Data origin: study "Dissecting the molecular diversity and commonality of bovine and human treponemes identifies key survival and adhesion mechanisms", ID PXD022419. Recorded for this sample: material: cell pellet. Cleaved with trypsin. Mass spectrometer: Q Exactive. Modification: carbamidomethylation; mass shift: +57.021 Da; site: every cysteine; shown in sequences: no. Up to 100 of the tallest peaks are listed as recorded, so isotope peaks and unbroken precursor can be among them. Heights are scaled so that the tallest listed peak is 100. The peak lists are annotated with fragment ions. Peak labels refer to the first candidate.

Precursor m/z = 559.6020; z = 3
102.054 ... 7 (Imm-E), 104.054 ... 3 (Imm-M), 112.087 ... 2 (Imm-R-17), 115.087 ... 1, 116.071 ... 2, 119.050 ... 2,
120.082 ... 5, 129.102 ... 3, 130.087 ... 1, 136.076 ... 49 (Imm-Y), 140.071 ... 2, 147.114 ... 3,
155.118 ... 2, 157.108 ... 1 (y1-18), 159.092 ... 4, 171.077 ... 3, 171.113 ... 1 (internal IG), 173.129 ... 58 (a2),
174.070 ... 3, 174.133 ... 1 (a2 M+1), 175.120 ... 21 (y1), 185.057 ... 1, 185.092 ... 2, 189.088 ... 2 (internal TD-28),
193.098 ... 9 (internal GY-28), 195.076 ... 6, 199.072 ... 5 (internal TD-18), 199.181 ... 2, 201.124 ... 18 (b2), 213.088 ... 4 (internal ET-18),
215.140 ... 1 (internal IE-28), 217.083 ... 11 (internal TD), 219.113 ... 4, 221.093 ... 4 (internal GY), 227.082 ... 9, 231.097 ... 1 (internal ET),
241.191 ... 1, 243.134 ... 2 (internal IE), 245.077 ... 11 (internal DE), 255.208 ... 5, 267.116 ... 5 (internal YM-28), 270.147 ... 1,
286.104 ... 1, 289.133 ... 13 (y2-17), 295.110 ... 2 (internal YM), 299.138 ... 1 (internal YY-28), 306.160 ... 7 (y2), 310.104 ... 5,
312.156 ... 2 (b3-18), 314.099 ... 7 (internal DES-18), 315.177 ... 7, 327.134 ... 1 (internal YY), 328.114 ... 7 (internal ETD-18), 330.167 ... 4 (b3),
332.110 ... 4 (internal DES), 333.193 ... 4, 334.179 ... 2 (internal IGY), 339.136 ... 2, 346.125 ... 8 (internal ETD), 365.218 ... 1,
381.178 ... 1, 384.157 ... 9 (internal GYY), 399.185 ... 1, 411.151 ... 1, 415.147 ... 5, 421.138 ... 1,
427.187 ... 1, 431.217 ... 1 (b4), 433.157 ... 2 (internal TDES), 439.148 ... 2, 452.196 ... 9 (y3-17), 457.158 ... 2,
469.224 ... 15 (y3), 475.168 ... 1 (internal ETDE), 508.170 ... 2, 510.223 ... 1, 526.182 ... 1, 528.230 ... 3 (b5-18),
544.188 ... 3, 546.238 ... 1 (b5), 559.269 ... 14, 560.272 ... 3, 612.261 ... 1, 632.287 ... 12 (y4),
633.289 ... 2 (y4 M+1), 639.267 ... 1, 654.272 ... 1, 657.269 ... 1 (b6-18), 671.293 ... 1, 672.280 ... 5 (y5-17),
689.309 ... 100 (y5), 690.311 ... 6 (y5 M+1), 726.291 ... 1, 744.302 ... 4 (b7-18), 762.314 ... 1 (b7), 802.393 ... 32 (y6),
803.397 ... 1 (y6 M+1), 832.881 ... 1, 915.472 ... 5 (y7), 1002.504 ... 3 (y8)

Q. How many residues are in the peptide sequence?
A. 14 residues.

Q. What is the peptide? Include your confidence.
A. SIETDESLIGYYMR
Assignment confidence: very strong